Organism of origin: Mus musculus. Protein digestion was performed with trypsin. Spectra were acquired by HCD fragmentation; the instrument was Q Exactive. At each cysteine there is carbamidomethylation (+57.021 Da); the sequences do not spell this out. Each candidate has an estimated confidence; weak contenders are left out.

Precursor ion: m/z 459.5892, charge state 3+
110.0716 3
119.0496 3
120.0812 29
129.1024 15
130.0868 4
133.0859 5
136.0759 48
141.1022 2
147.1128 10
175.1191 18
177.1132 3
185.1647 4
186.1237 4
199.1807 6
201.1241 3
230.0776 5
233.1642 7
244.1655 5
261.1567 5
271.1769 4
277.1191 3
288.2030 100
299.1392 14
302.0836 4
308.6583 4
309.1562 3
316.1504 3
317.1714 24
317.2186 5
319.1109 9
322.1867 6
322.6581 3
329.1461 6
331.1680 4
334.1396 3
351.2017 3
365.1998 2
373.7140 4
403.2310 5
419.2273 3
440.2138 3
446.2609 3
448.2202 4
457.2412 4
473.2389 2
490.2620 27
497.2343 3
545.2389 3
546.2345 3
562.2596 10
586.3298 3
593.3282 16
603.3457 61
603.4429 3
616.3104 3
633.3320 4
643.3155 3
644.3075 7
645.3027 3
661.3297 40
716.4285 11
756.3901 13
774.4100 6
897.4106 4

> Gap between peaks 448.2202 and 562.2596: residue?
A gap of 114.0394 fits asparagine (N), residue mass 114.0429.

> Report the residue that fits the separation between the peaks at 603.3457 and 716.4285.
gap=113.0828; residue=leucine or isoleucine (L/I); residue mass=113.0841

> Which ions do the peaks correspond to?
ion	m/z
y1+	175.1191
y2+	288.2030
y3+	403.2310
y4+	490.2620
y5+	603.3457
y6+	716.4285
b4+	448.2202
b5+	562.2596
b6+	661.3297
b6++	331.1680
b7+	774.4100
y2-NH3+	271.1769
y4-NH3+	473.2389
b5-NH3+	545.2389
b6-H2O+	643.3155
b6-NH3+	644.3075
b6-NH3++	322.6581
a6+	633.3320
internal GK	186.1237
internal LS	201.1241
internal DN	230.0776
internal LSD	316.1504
internal DNV	329.1461
internal KDNV	457.2412
imm. F	120.0812

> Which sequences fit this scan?
  FGKDNVILSDIR: 0.99

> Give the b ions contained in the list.
b4, b5, b6 and b7.

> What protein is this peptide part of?
L-threonine 3-dehydrogenase, mitochondrial (Tdh, Q8K3F7), residues 79 to 90.